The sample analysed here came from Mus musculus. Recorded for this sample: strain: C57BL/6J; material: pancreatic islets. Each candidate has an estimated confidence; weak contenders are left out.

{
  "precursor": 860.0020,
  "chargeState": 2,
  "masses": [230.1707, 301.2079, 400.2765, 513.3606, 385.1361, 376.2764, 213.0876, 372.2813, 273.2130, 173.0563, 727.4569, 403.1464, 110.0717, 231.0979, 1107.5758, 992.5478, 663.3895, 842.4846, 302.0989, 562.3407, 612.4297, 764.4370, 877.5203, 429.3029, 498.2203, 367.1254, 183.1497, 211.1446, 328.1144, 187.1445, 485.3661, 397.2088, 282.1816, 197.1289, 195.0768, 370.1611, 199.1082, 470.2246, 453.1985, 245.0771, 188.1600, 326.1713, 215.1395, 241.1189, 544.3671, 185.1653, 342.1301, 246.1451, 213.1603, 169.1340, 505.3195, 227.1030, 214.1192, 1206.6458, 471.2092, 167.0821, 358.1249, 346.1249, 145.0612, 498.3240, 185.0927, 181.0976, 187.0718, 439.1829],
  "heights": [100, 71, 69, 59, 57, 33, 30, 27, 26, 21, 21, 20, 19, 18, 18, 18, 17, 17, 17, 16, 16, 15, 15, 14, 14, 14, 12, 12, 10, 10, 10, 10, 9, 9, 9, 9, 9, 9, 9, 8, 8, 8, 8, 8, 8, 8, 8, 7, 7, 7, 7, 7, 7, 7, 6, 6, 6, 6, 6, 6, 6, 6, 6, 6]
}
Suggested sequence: [TMT6plex]-AVLVN[Deamidated]N[Deamidated]ITTGEK[TMT6plex]
Probability correct: 99%
Mass error: +1.6 ppm; Matched intensity: 58%; Cleavages seen: 11 of 11; Organism: Mus musculus
Fragment ions:
185.17  VL-28 internal
187.07  GE internal
187.14  IT-28 internal
197.13  IT-18 internal
213.16  VL internal
215.14  IT internal
230.17  tag ion
273.21  a_1
301.21  b_1
372.28  a_2
376.28  y_1
400.28  b_2
485.37  a_3
505.32  y_2
513.36  b_3
562.34  y_3
612.43  b_4
663.39  y_4
727.46  b_5
764.44  y_5
842.48  b_6
877.52  y_6
992.55  y_7
1107.58  y_8
1206.65  y_9